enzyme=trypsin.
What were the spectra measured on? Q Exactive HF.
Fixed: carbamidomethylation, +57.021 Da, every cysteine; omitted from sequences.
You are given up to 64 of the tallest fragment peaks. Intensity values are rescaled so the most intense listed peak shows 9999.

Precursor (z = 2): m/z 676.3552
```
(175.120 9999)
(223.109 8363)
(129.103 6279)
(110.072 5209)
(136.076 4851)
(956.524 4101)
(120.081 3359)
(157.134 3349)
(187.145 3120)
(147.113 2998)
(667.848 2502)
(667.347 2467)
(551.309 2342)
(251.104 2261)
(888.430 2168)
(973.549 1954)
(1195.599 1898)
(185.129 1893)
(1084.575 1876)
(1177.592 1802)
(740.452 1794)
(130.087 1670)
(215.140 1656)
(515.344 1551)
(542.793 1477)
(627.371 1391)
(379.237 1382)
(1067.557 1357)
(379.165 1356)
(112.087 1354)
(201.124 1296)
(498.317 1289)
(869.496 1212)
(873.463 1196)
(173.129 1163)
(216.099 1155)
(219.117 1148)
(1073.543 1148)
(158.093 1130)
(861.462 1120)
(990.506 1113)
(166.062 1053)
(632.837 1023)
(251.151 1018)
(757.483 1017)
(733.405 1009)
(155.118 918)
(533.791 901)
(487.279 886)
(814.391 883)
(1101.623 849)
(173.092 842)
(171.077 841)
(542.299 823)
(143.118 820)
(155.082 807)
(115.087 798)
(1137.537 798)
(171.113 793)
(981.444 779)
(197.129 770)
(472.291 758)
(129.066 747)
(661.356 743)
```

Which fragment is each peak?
{"y1": 175.120, "y4": 515.344, "y6": 757.483, "y6++": 379.237, "y8": 973.549, "y8++": 487.279, "y9": 1101.623, "y9++": 551.309, "y10++": 632.837, "b2": 251.104, "b3": 379.165, "b10": 1177.592, "y1-NH3": 158.093, "y4-NH3": 498.317, "y5-NH3": 627.371, "y6-NH3": 740.452, "y7-NH3": 869.496, "y8-NH3": 956.524, "y9-NH3": 1084.575, "y9-H2O++": 542.299, "y9-NH3++": 542.793, "a2": 223.109, "parent-H2O++": 667.347, "parent-NH3++": 667.848, "internal-AL-CO": 157.134, "internal-AL": 185.129, "internal-QS": 216.099, "imm. R-NH3": 112.087, "imm. Y": 136.076}

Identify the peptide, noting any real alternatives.
SYQSELEALRR
Match probability: 99%